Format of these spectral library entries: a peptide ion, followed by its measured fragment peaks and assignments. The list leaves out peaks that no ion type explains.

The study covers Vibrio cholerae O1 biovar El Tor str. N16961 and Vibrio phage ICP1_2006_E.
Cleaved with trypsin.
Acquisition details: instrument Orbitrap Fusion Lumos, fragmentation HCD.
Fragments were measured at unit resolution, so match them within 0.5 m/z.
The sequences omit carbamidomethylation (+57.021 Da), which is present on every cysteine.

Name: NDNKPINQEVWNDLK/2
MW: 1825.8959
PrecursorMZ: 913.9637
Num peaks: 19
147.05 45 y1
159.04 96 immonium W
202.08 33 a2
212.03 28 b2-H2O
212.97 43 b2-NH3
230.00 96 b2
260.17 60 y2
327.00 47 b3-NH3
344.05 47 b3
489.02 46 y4
552.20 28 b5-NH3
564.12 28 y9-H2O^2
675.16 100 y5
774.20 31 y6
896.40 29 a8
903.25 46 y7
904.72 30 precursor-H2O^2
1355.54 58 y11
1356.61 31 y11 13C
Confidence: 99%

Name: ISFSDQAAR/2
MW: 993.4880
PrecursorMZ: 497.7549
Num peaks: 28
120.08 100 immonium F
157.07 3 y1-H2O
158.08 11 y1-NH3
173.11 31 a2
175.14 34 y1
183.10 6 b2-H2O
201.06 19 b2
229.10 9 y2-NH3
246.12 8 y2
300.13 8 y3-NH3
317.19 12 y3
427.20 9 y4-H2O
428.18 13 y4-NH3
445.17 80 y4
446.15 12 y4 13C
543.10 4 y5-NH3
560.13 24 y5
561.08 6 y5 13C
629.25 3 y6-H2O
630.15 4 y6-NH3
647.18 70 y6
648.18 13 y6 13C
776.26 5 y7-H2O
794.26 52 y7
795.23 18 y7 13C
863.24 11 y8-H2O
881.28 86 y8
882.27 30 y8 13C
Confidence: 99%

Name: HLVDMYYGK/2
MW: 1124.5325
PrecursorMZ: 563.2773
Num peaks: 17
129.08 32 y1-H2O
136.05 76 immonium Y
147.10 18 y1
186.07 13 y2-H2O
204.08 45 y2
223.13 64 a2
233.05 8 b2-H2O
251.08 100 b2
332.15 18 b3-H2O
349.13 12 y3-H2O
350.16 11 b3
367.09 35 y3
465.14 27 b4
466.11 7 b4 13C
596.14 16 b5
661.16 7 y5
759.15 13 b6 or y6-NH3
Confidence: 99%